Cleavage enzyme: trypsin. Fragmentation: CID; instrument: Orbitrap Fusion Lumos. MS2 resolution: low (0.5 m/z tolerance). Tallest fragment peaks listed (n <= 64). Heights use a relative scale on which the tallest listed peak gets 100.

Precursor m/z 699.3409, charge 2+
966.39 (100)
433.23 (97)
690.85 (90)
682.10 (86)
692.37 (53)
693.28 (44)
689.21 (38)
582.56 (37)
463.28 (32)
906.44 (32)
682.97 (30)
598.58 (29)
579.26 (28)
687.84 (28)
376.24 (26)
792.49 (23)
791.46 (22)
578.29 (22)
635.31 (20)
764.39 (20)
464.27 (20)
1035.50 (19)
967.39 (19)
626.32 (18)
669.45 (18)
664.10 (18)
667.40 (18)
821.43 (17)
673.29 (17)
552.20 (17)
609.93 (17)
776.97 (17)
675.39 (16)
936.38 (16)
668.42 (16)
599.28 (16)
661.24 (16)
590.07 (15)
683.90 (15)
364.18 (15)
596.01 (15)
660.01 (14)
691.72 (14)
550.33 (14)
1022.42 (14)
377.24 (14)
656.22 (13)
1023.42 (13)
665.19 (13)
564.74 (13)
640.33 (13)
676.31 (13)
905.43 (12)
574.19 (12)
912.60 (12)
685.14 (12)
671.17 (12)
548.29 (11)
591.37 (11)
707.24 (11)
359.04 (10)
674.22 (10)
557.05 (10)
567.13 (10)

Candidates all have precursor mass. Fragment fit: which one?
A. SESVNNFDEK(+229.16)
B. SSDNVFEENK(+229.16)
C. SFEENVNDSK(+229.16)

Answer: C, SFEENVNDSK(+229.16).

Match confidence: 99%
Marked peaks:
b3+ 364.18
y1+ 376.24
y2+ 463.28
y3+ 578.29
y8++ 582.56
b6-NH3+ 689.21
y4+ 692.37
y5+ 791.46
y6+ 905.43
b9+ 1022.42